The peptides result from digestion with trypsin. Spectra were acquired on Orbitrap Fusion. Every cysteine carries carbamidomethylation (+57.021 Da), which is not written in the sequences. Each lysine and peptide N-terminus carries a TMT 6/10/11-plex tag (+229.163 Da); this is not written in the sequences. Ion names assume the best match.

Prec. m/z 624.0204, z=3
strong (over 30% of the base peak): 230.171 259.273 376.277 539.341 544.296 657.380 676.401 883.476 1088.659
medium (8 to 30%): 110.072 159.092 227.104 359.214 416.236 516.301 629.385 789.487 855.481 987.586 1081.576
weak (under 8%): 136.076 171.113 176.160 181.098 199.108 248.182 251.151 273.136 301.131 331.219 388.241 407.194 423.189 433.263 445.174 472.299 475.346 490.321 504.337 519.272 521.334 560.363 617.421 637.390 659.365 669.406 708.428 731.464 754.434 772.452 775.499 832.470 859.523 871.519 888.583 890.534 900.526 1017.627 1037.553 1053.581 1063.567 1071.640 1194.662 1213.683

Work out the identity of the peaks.
376.28,y1 +K
539.34,y2 +Y
676.40,y3 +H
789.49,y4 +L
890.53,y5 +T
987.59,y6 +P
1213.68,y8 +PE
416.24,b2 +GE
544.30,b3 +Q
657.38,b4 +L
754.43,b5 +P
883.48,b6 +E
1081.58,b8 +PT
1194.66,b9 +L
521.33,y2-H2O
772.45,y4-NH3
1063.57,b8-H2O
388.24,a2
516.30,a3
629.39,a4
855.48,a6
1053.58,a8
171.11,PT-CO internal
181.10,PT-H2O internal
199.11,PT internal
227.10,PE internal
251.15,LH internal
273.14,HY-CO internal
301.13,HY internal
110.07,imm. H
136.08,imm. Y
230.17,whole tag

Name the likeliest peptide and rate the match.
GEQLPEPTLHYK, probability 0.99

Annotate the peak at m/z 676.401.
The signal at m/z 676.401 is annotated y3: the last 3 residues (HYK), charge 1+.

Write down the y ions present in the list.
y1, y2, y3, y4, y5, y6 and y8.

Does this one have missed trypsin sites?
No.